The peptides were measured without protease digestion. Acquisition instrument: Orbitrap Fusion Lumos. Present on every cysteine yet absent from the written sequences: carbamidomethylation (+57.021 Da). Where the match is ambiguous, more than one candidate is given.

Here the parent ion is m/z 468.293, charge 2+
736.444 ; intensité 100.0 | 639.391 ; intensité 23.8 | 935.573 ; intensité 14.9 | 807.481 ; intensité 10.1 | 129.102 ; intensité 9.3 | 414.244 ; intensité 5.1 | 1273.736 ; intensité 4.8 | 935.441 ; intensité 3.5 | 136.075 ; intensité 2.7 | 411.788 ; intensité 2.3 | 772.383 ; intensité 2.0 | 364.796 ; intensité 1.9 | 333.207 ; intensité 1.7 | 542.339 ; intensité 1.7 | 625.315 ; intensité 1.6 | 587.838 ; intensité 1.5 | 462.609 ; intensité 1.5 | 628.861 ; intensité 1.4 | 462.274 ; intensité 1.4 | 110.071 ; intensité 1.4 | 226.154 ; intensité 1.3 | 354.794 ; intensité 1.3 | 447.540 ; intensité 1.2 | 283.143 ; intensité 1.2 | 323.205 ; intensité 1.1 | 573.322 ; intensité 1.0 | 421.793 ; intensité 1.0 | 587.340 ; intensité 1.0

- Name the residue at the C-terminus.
  Alanine (A).

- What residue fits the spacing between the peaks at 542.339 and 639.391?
  They sit 97.052 apart, and that matches proline (P) (residue mass 97.053).

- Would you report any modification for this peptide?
  The answer is no.

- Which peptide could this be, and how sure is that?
    KAPPKPARA (confident, 99%)

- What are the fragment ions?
  414.244 -> y4; 542.339 -> y5; 639.391 -> y6; 736.444 -> y7; 807.481 -> y8; 935.573 -> precursor; 226.154 -> internal PK; 323.205 -> internal PPK

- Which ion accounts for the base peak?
  m/z 736.444 is assigned as y7, that is, the last 7 residues (PPKPARA), charge 1+.

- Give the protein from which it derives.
  Nucleolar and coiled-body phosphoprotein 1 (NOLC1, Q14978, Homo sapiens), residues 197 to 205.

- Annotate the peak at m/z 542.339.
  The m/z 542.339 peak is y5, meaning the last 5 residues (KPARA), charge 1+.